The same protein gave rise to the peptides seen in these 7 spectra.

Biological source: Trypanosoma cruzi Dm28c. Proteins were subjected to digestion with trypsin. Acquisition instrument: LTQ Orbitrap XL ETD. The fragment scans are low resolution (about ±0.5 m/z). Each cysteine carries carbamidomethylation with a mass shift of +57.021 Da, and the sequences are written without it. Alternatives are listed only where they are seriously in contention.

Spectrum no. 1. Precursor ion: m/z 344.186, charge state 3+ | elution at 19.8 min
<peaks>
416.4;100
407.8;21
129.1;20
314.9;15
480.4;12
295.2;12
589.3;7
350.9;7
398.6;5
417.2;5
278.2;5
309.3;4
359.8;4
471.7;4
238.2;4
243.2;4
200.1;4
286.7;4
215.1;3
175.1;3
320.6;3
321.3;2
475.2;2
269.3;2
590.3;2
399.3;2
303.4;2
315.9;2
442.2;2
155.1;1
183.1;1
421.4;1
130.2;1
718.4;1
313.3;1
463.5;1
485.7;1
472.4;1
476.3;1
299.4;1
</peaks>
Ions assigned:
- 175.1: y1
- 200.1: b2
- 238.2: y3²⁺
- 295.2: y4²⁺ or b3-H2O
- 314.9: y7-H2O³⁺ or y7-NH3³⁺
- 359.8: y5²⁺
- 416.4: y6²⁺
- 475.2: y3
- 480.4: y7²⁺
- 589.3: y4
- 590.3: y4 isotope
Candidates:
1. AKLENHYR [very high]

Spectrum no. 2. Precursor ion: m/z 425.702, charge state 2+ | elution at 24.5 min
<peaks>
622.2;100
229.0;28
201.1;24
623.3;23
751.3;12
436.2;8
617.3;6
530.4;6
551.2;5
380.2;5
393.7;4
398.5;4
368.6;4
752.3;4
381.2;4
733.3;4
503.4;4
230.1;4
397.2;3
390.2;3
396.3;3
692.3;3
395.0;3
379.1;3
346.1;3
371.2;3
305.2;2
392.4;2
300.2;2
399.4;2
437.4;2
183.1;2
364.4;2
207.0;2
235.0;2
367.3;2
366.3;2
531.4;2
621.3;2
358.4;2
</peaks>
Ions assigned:
- 201.1: a2
- 229.0: b2
- 300.2: b3
- 305.2: y3
- 436.2: y4
- 551.2: y5
- 622.2: y6
- 623.3: y6 isotope
- 733.3: y7-H2O
- 751.3: y7
- 752.3: y7 isotope
Candidates:
1. VEADMGTK [very high]

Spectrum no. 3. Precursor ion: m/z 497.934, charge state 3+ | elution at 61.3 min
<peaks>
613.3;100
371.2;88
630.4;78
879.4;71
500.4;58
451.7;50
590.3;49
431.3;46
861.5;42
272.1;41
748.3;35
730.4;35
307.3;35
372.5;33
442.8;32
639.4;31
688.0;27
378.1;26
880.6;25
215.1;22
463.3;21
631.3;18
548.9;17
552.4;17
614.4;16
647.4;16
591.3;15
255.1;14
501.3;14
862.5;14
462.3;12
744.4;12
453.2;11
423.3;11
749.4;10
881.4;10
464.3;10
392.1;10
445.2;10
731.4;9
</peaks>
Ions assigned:
- 215.1: b2
- 255.1: y2-NH3
- 272.1: y2
- 307.3: y5²⁺
- 371.2: y3
- 372.5: y6²⁺
- 378.1: b3
- 423.3: y7²⁺
- 431.3: b8-H2O²⁺
- 451.7: y8²⁺
- 463.3: a4
- 500.4: y4
- 548.9: y10-H2O²⁺
- 552.4: b10-H2O²⁺
- 590.3: b5
- 591.3: b5 isotope
- 613.3: y5
- 614.4: y5 isotope
- 639.4: y11²⁺
- 647.4: b6
- 688.0: y12-H2O²⁺
- 744.4: y6
- 748.3: b7
- 749.4: b7 isotope
- 879.4: b8
- 880.6: b8 isotope
Candidates:
1. VDYIVGTMIEVPR [very high]

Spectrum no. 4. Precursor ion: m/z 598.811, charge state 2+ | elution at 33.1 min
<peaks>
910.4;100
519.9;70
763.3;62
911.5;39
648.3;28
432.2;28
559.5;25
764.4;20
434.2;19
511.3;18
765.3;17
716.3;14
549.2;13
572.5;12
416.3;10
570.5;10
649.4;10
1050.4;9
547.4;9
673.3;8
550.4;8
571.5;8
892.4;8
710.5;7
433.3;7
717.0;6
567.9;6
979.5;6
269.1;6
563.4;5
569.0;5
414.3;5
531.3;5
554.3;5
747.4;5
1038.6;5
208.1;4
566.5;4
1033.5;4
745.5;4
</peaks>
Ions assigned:
- 269.1: b3-H2O
- 414.3: y4-H2O
- 416.3: b4-H2O
- 432.2: y4
- 433.3: y4 isotope
- 434.2: b4
- 519.9: y9²⁺
- 531.3: b5-H2O
- 547.4: y5
- 549.2: b5
- 570.5: y10²⁺
- 648.3: y6
- 649.4: y6 isotope
- 747.4: b7-H2O
- 763.3: y7
- 764.4: y7 isotope
- 765.3: b7
- 892.4: y8-H2O
- 910.4: y8
- 911.5: y8 isotope
- 979.5: b9
- 1033.5: b10-NH3
- 1038.6: y9
- 1050.4: b10
Candidates:
1. GTKFDTDLTAK [very high]

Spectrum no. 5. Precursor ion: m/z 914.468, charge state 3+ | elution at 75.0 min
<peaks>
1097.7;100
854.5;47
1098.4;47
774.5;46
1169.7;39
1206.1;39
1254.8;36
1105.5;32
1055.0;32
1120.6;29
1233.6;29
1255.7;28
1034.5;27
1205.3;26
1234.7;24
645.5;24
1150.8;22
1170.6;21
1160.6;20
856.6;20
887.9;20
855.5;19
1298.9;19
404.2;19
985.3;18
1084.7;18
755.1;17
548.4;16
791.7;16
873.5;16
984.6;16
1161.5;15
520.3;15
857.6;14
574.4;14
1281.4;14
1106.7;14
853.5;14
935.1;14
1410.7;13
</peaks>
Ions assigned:
- 404.2: y4
- 520.3: a5
- 548.4: b5
- 574.4: y6
- 645.5: y7 or b6
- 755.1: b13²⁺
- 774.5: y8 or b7
- 853.5: y16²⁺
- 854.5: b15²⁺
- 873.5: b8
- 935.1: y17²⁺
- 984.6: y18²⁺ or b17²⁺
- 1034.5: y10
- 1084.7: b19²⁺
- 1097.7: y20²⁺
- 1105.5: y11
- 1106.7: y11 isotope
- 1150.8: b10
- 1160.6: b21-H2O²⁺
- 1169.7: b21²⁺
- 1205.3: b22²⁺
- 1233.6: y12
- 1234.7: y12 isotope
- 1254.8: b23²⁺
Candidates:
1. LGITYPEVYNMQVQAIM[+15.9949]EAAVAVSK [very high]

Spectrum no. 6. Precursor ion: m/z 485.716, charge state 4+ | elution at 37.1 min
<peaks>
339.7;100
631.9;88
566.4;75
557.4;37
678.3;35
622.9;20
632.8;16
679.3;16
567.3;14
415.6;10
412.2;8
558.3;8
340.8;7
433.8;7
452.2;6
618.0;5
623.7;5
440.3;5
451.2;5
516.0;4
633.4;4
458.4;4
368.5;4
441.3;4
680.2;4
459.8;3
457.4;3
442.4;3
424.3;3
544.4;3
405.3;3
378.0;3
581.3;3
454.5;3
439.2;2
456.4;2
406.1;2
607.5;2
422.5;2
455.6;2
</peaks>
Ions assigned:
- 339.7: y5²⁺
- 452.2: y3
- 457.4: b3
- 557.4: b9-H2O²⁺
- 566.4: b9²⁺
- 581.3: y4
- 622.9: b10-H2O²⁺
- 631.9: b10²⁺
- 678.3: y5
- 679.3: y5 isotope
Candidates:
1. HRYPSMEETMPENYR [very high]

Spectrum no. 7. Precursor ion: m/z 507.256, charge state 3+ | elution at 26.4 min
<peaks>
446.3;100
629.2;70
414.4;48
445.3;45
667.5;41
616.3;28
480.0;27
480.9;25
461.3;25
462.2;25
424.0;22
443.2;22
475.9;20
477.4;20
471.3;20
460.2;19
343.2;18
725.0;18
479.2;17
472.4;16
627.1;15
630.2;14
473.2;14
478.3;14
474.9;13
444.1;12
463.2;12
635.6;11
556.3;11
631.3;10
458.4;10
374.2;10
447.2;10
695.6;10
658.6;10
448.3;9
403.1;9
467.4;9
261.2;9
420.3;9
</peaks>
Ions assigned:
- 261.2: y3
- 374.2: y4
- 445.3: y12³⁺
- 446.3: y8²⁺
- 616.3: y6
- 629.2: b6
- 630.2: b6 isotope
- 667.5: y12²⁺
- 725.0: y13²⁺
Candidates:
1. ADGNRDM[+15.9949]KELLGGK [very high]

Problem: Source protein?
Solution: pyruvate, phosphate dikinase (TCDM_00696, V5BBD4).

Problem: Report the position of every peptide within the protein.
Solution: ADGNRDMKELLGGK (15-28), VEADMGTK (77-84), GTKFDTDLTAK (170-180), HRYPSMEETMPENYR (317-331), AKLENHYR (338-345), LGITYPEVYNMQVQAIMEAAVAVSK (695-719), VDYIVGTMIEVPR (761-773).

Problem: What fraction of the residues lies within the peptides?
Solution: Coverage = 94/794 residues = 12%.